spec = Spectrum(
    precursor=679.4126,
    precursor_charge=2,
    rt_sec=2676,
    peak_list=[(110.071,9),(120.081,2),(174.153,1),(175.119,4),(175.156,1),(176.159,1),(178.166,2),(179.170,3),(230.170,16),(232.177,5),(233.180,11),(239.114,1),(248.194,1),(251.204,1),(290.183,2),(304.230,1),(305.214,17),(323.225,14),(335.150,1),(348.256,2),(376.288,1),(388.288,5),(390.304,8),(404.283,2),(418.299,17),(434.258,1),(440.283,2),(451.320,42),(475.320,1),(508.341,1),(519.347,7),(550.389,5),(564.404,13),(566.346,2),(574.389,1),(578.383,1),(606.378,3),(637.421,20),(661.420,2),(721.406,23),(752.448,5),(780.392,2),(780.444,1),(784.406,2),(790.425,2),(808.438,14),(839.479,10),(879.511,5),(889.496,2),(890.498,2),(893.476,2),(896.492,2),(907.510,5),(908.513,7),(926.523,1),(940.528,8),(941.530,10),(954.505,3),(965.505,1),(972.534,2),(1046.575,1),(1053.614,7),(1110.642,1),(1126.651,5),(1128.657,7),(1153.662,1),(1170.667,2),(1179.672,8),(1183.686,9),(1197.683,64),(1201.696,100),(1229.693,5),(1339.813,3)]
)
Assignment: [+304.2071]-LTSDSVK[+304.2071] [99%]
Formula: C47[13C]14H106N10[15N]4O19
Calculated mass: 1356.8110 Da
Mass error: -0.2 ppm
Bonds covered: 6 of 6
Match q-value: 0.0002
Protein match: Pyruvate carboxylase, mitochondrial (Pc, P52873)
Residues: 291-297
Organism: Rattus norvegicus
Neutral mass: 1356.811 Da
Peak assignments:
- 305.214: whole tag
- 390.304: a1
- 418.299: b1
- 451.320: y1
- 519.347: b2
- 550.389: y2
- 578.383: a3
- 606.378: b3
- 637.421: y3
- 721.406: b4
- 752.448: y4
- 780.444: a5
- 790.425: b5-H2O
- 808.438: b5
- 839.479: y5
- 879.511: a6
- 889.496: b6-H2O
- 907.510: b6
- 940.528: y6

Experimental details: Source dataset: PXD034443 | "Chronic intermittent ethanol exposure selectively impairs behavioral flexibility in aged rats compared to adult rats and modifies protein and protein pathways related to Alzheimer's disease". Organism of origin: Rattus norvegicus. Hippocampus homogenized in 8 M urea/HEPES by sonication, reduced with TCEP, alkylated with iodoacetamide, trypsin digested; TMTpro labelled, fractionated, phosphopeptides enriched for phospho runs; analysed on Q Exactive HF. Recorded for this sample: material: hippocampus; time: aged (70 weeks old at start); tmt mix: ethanol gavage and water gavage rats; fraction: 6. The proteins had been digested by trypsin. The experiment used Q Exactive HF as its mass spectrometer.